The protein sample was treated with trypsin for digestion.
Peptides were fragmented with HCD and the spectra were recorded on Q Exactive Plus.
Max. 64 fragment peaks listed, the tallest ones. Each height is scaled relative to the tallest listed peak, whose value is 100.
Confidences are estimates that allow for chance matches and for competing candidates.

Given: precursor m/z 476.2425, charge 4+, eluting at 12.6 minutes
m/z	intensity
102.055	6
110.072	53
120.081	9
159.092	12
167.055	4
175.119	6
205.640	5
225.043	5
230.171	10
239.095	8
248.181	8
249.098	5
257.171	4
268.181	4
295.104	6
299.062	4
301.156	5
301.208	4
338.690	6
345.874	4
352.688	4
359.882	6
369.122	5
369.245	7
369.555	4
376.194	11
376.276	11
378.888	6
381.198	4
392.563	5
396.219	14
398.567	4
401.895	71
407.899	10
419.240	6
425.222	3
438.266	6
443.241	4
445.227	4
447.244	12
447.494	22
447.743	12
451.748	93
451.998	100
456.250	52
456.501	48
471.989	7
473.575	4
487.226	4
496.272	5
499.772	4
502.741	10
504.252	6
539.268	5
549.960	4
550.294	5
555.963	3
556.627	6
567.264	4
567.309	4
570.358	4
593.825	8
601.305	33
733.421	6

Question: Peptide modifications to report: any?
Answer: Yes, the following: a TMT 6/10/11-plex tag on the N-terminus and phosphorylation on S9.

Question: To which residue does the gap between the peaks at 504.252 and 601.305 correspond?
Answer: Here the gap is 97.053, a match for proline (P) with its residue mass of 97.053.

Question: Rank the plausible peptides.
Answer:
#1 (tmt)-RPPFGHRGS(ph)PQGGSR - 99%

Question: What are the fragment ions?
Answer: immonium H at 110.072; immonium F at 120.081; y1 at 175.119; cleaved tag at 230.171; y6(2+) at 301.156; b7(3+) at 359.882; y4 at 376.194; b8(3+) at 378.888; prec-H3PO4(4+) at 451.748; prec-H3PO4(4+)+i at 451.998; prec-NH3(4+) at 471.989; y5-NH3 at 487.226; y5 at 504.252; y11-H3PO4(2+) at 539.268; y6 at 601.305

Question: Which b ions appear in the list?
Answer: b7 and b8.

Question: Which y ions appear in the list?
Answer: y1, y4, y5 and y6.